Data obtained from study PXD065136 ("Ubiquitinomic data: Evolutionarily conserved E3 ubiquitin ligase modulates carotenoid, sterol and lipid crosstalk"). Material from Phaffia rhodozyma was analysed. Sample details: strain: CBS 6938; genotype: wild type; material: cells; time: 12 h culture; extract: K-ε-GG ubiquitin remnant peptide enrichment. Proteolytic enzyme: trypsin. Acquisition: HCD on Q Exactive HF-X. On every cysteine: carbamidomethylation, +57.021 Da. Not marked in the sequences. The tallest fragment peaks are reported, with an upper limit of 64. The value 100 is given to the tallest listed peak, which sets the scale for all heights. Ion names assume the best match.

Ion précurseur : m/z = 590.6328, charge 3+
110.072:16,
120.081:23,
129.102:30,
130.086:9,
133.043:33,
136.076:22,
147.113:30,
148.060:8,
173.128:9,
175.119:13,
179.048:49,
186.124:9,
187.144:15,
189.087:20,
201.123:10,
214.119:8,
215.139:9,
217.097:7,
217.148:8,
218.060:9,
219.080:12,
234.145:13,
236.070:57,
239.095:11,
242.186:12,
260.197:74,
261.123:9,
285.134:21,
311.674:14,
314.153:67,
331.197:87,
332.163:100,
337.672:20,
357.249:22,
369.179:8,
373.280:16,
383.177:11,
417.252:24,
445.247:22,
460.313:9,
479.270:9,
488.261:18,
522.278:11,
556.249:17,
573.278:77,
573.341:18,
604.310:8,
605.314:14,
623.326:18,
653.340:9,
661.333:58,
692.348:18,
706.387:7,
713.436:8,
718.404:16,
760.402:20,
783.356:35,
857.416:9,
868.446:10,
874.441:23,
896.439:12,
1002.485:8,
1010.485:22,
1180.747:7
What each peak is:
147.11: y1 +K
234.15: y2 +S
331.20: y3 +P
604.31: y5 +CI
661.33: y6 +G
760.40: y7 +V
874.44: y8 +N
522.28: b6
623.33: b7 +T
783.36: b8 +C
896.44: b9 +L
1010.49: b10 +N
129.10: y1-H2O
130.09: y1-NH3
857.42: y8-NH3
605.31: b7-H2O
383.18: b8-H2O^2+
868.45: a9
133.04: imm C(cam)
Candidates:
1. RGPPGGTCLNVGCIPSK: confident
Mods: only the fixed ones; Molecular formula: C73H124N24O23S2; Share of listed intensity explained: 32%; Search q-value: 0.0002; Protein's organism: Phaffia rhodozyma